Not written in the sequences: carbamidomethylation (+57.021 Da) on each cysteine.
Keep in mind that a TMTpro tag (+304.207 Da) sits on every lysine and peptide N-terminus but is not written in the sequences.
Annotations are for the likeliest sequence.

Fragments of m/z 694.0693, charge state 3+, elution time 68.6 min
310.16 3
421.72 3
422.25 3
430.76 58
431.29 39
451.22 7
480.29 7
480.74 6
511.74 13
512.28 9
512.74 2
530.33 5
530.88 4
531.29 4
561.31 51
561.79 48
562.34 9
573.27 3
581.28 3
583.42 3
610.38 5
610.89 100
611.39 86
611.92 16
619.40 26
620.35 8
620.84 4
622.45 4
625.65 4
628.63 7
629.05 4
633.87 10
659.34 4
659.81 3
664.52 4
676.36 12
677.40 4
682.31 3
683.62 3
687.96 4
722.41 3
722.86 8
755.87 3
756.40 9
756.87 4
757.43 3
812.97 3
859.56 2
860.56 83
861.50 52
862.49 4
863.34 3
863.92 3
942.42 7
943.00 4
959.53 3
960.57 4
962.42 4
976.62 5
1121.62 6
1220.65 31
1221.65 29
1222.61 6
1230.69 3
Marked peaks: 310.16 -> y3 2+, 430.76 -> y6 2+, 451.22 -> y1, 480.29 -> y7 2+, 511.74 -> b7 2+, 561.31 -> b8 2+, 610.89 -> b9 2+, 619.40 -> y3, 620.35 -> y3 13C, 676.36 -> y4, 677.40 -> y4 13C, 722.41 -> b12-H2O 2+, 860.56 -> y6, 861.50 -> y6 13C, 959.53 -> y7, 1121.62 -> b8, 1220.65 -> b9, 1221.65 -> b9 13C
Peptide call: VPYGTEAVVPSGPAK (confidence 90%)
Elemental formula: C83[13C]14H156N18[15N]4O27; Precursor error: -0.0 ppm; Bond coverage: 6 of 14; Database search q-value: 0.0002; From protein: Putative restriction endonuclease domain-containing protein (KY5_3333c, A0A291Q9G7); Position in protein: 181-195; Stretches of unproven order: V1-A7, P10-S11, P13-A14

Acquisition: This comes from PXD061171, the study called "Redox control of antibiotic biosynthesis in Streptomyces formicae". This sample is of Streptomyces formicae origin. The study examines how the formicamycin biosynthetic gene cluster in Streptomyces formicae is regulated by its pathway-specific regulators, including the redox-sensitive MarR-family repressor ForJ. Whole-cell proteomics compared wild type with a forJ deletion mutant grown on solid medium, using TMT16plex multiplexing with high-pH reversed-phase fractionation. Recorded for this sample: material: whole-cell biomass; medium: SFM agar; time: 5 days growth. Cleaved with trypsin. Fragmentation was carried out by CID, with Orbitrap Eclipse as the instrument. MS2 resolution: low (0.5 m/z tolerance).